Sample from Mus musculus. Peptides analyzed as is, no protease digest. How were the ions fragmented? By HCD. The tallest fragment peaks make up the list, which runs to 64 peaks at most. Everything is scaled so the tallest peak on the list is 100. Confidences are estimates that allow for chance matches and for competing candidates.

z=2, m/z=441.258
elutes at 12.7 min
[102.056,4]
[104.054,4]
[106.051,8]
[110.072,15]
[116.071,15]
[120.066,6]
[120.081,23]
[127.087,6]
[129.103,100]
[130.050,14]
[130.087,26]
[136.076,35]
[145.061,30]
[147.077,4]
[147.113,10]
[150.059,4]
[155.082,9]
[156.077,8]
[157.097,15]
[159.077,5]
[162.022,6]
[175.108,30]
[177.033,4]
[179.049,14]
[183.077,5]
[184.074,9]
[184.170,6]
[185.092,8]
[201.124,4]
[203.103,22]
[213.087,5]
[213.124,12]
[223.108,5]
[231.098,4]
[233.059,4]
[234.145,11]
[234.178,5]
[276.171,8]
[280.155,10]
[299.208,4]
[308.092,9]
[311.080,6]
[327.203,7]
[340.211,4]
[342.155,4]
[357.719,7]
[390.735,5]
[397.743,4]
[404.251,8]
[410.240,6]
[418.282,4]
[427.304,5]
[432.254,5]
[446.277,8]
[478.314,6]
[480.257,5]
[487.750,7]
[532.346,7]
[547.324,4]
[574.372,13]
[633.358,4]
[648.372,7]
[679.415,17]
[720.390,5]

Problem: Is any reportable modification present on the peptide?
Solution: The answer is no.

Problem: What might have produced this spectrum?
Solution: TTFKGIKS, very high, 99%

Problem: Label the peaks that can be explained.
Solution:
mz,ion
175.108,a2
120.081,F immonium
203.103,b2
679.415,y6
234.145,y2
185.092,b2-H2O
404.251,y4
446.277,internal FKGI
106.051,y1
532.346,y5
648.372,b6
390.735,y7++
432.254,prec-H2O++
427.304,internal KGIK
299.208,internal KGI
340.211,y6++

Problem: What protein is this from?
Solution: Fatty acid-binding protein, liver (Fabp1, P12710), residues 93 to 100.

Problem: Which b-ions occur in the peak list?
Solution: b2 and b6.

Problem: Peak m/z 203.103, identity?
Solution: Peak at m/z 203.103, assigned b2: the first 2 residues (TT), charge 1+.

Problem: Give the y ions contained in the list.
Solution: y1, y2, y4, y5, y6 and y7.